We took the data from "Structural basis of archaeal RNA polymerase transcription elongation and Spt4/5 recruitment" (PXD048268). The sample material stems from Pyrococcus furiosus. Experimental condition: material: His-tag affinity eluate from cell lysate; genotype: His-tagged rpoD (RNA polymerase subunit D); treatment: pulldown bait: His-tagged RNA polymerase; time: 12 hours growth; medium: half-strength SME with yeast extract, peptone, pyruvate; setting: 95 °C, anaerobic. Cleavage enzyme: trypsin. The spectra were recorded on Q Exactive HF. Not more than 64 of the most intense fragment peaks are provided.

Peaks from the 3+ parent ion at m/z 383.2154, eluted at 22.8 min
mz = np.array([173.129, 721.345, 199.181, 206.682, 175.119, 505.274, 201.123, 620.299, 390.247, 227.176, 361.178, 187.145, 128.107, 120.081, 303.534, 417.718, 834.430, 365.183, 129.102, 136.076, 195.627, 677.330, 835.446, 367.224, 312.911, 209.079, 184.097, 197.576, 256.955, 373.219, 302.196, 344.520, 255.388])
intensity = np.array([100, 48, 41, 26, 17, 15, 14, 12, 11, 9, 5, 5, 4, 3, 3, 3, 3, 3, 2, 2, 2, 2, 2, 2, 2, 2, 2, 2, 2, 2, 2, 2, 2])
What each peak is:
y1+ +R 175.119
y3+ +SK 390.247
y3++ 195.627
y4+ +D 505.274
y5+ +D 620.299
y6+ +T 721.345
y6++ 361.178
y7+ +I 834.430
y7++ 417.718
b2+ +SL 201.123
y3-NH3+ 373.219
a2+ 173.129
int LL-CO 199.181
int LL 227.176
Best candidate: SLLITDDSKR 0.99
Calculated monoisotopic mass: 1146.6245 Da; Precursor mass error: -0.1 ppm; Intensity explained: 80%; Bonds covered: 7 of 9; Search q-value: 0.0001; Protein: VapC ribonuclease PF0355 (PF0355, Q8U3V0); Residues: 110-119; Taxon: Pyrococcus furiosus; Residues the ladder does not order: S1-L2, S8-K9